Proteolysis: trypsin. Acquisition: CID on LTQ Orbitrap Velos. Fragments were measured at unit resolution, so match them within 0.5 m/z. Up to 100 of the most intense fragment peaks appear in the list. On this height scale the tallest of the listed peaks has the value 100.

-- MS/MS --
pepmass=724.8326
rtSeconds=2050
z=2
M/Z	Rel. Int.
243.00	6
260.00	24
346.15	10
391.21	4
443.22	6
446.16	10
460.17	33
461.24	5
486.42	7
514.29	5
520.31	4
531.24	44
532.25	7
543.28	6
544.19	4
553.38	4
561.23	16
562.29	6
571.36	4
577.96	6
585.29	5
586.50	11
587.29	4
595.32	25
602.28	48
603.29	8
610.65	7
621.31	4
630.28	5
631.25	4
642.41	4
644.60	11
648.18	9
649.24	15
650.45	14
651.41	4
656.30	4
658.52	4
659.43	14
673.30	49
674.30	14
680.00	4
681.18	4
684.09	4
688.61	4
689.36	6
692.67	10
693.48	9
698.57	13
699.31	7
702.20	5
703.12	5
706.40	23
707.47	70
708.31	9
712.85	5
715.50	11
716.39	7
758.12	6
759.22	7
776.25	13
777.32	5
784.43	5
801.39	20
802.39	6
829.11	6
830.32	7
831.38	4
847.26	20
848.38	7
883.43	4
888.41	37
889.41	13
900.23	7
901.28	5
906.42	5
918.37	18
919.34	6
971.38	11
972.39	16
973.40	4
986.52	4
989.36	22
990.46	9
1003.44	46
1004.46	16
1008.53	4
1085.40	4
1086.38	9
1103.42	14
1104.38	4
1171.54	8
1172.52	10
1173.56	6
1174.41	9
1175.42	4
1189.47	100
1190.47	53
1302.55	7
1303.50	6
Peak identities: y3 +AQK at 346.15; y4 +N at 460.17; y5 +A at 531.24; y6 +A at 602.28; y7 +A at 673.30; y8 +Q at 801.39; y9 +S at 888.41; y10 +D at 1003.44; y11 +W at 1189.47; y11²⁺ at 595.32; y12²⁺ +Q at 659.43; b2 +MQ at 260.00; b3 +W at 446.16; b4 +D at 561.23; b5 +S at 648.18; b6 +Q at 776.25; b7 +A at 847.26; b8 +A at 918.37; b9 +A at 989.36; b10 +N at 1103.42; b11 +A at 1174.41; b12 +Q at 1302.55; y4-NH3 at 443.22; y5-NH3 at 514.29; y6-NH3 at 585.29; y7-NH3 at 656.30; y8-NH3 at 784.43; y11-H2O at 1171.54; y11-NH3 at 1172.52; b2-NH3 at 243.00; b5-H2O at 630.28; b6-NH3 at 759.22; b7-NH3 at 830.32; b8-H2O at 900.23; b9-H2O at 971.38; b9-NH3 at 972.39; b10-H2O at 1085.40; b10-NH3 at 1086.38; y4 13C at 461.24; y5 13C at 532.25; b4 13C at 562.29; y6 13C at 603.29; y7 13C at 674.30; b6 13C at 777.32; y8 13C at 802.39; b7-NH3 13C at 831.38; b7 13C at 848.38; y9 13C at 889.41; b8 13C at 919.34; b9-NH3 13C at 973.40; b9 13C at 990.46; y10 13C at 1004.46; b10 13C at 1104.38; y11-NH3 13C at 1173.56; b11 13C at 1175.42; y11 13C at 1190.47; b12 13C at 1303.50
Ranked matches: {"MQWDSQAAANAQK": 0.99}
Modifications: none | Molecular formula: C60H93N19O21S | Theoretical neutral mass: 1447.6514 Da | Precursor mass error: -0.5 ppm | Matched intensity: 72% | Protein: Cysteine rich secretory protein 3 (CRISP3, A0A8D1PUK4) | Organism: Sus scrofa | Order not fixed by the main ion series: none